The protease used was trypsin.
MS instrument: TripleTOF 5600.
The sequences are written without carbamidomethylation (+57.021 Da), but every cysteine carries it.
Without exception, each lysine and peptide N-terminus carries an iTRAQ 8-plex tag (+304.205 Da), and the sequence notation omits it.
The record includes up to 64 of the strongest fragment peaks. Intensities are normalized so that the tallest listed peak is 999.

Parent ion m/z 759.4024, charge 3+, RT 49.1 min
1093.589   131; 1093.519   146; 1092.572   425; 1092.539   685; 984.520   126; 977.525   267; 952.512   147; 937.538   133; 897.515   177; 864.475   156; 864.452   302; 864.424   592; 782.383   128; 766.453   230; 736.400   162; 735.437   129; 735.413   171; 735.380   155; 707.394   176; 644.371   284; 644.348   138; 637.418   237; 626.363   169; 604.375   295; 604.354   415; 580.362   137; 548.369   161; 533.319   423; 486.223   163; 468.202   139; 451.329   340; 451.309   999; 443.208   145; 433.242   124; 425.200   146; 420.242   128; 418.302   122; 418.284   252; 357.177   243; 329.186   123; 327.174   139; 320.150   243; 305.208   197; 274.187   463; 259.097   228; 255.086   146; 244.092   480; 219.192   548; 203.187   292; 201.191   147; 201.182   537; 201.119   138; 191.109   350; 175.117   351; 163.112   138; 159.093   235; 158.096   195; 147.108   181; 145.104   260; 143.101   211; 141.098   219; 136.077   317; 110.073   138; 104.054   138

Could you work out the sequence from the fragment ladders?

Charge 3+ and m/z 759.4024 put the neutral mass of the precursor at 2275.185 Da.

Take water plus a proton (19.018) as the start and read the y series from the C-terminus:
y1 451.309: +432.291 = K(+304.21)
y3 637.418: +186.109 = a mass that would fit S + V
y4 766.453: +129.035 = E
y6 984.520: +218.067 = a mass that would fit A + M(+15.99), or M + S
Remaining mass between the last y ion and MH+: 1291.67 = residues not identified by this step

b series, N-terminal end first, starting from the mass of a proton (1.007):
b1 418.302: +417.295 = L/I with the terminal +304.21
b2 533.319: +115.017 = D
b3 604.354: +71.035 = A
b4 735.413: +131.059 = M
b5 864.452: +129.039 = E
b6 977.525: +113.073 = L/I
b7 1092.539: +115.014 = D

Between the cleavages of b 1092.539 and y 984.520, by the precursor mass: 200.14 = residues not identified by this step

Sequence with mass gaps: LDAMELD{200.14}{218.067}E{186.109}K. Read L as L or I.

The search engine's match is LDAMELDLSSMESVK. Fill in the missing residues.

LS weighs 200.116, for the gap of 200.14.
SM weighs 218.073, for the gap of 218.067.
SV weighs 186.100, for the gap of 186.109.
The peptide's calculated mass is 2275.190 Da.

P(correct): 99%
Peak identities: M immonium = 104.054, b1 = 418.302, y1 = 451.309, b2 = 533.319, b3 = 604.354, y3 = 637.418, b4 = 735.413, y4 = 766.453, b5 = 864.452, y5 = 897.515, b6 = 977.525, y6 = 984.520, b7 = 1092.539